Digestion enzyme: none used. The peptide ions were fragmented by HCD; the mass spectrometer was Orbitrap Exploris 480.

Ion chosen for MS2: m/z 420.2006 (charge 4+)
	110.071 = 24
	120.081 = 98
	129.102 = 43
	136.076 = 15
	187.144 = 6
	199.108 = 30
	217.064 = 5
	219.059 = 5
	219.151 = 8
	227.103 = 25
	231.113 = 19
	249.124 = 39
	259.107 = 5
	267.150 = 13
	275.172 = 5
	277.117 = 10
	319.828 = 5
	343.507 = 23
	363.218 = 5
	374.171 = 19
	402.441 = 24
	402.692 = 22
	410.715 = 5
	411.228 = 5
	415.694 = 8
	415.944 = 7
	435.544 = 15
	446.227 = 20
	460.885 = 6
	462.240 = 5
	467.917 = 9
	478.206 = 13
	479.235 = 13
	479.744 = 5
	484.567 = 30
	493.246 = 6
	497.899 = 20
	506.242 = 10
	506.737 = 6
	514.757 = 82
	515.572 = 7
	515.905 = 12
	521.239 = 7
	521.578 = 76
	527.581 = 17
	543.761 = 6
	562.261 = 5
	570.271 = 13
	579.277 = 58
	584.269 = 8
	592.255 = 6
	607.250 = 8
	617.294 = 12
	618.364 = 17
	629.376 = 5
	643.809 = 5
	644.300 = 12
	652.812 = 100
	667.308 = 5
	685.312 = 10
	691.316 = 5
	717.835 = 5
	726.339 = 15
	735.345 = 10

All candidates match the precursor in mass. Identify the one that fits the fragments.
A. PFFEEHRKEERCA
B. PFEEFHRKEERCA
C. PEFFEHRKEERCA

(C)
How many b and y ions match? 10 for A, 10 for B and 15 for C.

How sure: 0.99
Fragment matches: 110.071 = imm H; 120.081 = imm F; 199.108 = a2; 227.103 = b2; 249.124 = internal EF-CO; 259.107 = internal EF-H2O; 277.117 = internal EF; 343.507 = y8 3+; 374.171 = b3; 415.694 = p-H2O 4+; 415.944 = p-NH3 4+; 435.544 = y10 3+; 446.227 = y7 2+; 478.206 = y4; 484.567 = y11 3+; 493.246 = a4; 506.242 = y8-NH3 2+; 514.757 = y8 2+; 521.239 = b4; 527.581 = y12 3+; 570.271 = y9-H2O 2+; 579.277 = y9 2+; 607.250 = y5; 643.809 = y10-H2O 2+; 644.300 = y10-NH3 2+; 652.812 = y10 2+; 717.835 = y11-NH3 2+; 726.339 = y11 2+; 735.345 = y6